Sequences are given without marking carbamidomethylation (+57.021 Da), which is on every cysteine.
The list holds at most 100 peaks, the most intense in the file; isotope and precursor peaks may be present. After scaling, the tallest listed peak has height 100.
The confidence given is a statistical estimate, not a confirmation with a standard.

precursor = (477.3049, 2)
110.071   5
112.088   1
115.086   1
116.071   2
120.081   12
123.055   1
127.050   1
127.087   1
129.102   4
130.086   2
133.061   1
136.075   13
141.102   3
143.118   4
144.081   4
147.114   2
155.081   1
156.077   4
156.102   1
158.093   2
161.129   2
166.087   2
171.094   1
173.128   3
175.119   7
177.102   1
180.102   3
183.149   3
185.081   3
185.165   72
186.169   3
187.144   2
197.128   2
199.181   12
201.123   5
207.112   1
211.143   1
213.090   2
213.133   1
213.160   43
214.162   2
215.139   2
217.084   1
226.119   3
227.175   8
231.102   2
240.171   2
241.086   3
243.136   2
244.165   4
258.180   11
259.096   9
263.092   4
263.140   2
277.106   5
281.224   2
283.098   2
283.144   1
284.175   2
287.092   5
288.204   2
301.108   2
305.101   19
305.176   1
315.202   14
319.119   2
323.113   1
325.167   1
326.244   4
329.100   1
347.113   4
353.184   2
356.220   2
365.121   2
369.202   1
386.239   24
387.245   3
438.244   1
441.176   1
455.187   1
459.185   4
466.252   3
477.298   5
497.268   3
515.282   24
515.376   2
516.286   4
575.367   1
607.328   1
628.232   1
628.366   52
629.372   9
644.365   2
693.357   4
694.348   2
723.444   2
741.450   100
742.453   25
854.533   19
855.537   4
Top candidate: unassigned
Observed mass: 952.595 Da

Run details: Sample from Homo sapiens. Experimental condition: material: laser-microdissected kidney biopsy tissue (FFPE); clinical group: idiopathic nephrotic syndrome. Proteins were subjected to digestion with trypsin. How were the spectra acquired? On Orbitrap Exploris 480, using HCD.